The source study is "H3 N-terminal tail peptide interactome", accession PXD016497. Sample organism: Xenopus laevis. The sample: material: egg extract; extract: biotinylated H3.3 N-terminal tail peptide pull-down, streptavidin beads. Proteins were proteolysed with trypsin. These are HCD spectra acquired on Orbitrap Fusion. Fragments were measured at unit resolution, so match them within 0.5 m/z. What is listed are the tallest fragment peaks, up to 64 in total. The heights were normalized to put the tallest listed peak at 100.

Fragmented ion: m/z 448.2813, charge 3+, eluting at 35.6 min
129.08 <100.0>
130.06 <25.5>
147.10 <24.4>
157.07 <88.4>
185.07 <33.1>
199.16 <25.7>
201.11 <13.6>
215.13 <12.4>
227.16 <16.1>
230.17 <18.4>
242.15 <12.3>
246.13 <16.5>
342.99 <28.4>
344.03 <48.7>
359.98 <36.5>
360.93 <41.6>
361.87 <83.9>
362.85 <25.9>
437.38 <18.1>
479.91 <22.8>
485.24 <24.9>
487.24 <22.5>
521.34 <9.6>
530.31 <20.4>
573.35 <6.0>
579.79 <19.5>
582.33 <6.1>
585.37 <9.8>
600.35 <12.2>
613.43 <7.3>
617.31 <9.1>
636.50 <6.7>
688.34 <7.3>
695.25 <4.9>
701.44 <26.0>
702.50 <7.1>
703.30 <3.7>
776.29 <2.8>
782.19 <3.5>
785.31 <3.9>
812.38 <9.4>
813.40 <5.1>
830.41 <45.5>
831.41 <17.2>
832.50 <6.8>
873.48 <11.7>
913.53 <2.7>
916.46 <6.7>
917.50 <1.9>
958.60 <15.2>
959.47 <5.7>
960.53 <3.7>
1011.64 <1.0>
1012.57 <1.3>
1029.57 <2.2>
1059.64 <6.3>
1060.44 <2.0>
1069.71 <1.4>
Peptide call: ALVTKETLLQVK
Confidence: 0.99
PTMs: none
Calculated mass: 1341.8232 Da
Precursor error: -0.8 ppm
Cleavages seen: 11 of 11
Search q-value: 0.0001
Observed mass: 1341.822 Da
Assignments: y1-H2O at 129.08; y1 at 147.10; a2 at 157.07; b2 at 185.07; y2 at 246.13; y8²⁺ at 479.91; b9²⁺ at 485.24; y4 at 487.24; y9-H2O²⁺ at 521.34; y9²⁺ at 530.31; y10²⁺ at 579.79; y5-H2O at 582.33; y5 at 600.35; y11²⁺ at 636.50; y6 at 701.44; y6 13C at 702.50; y7 at 830.41; y7 13C at 831.41; y8 at 958.60; y8 13C at 959.47; y9 at 1059.64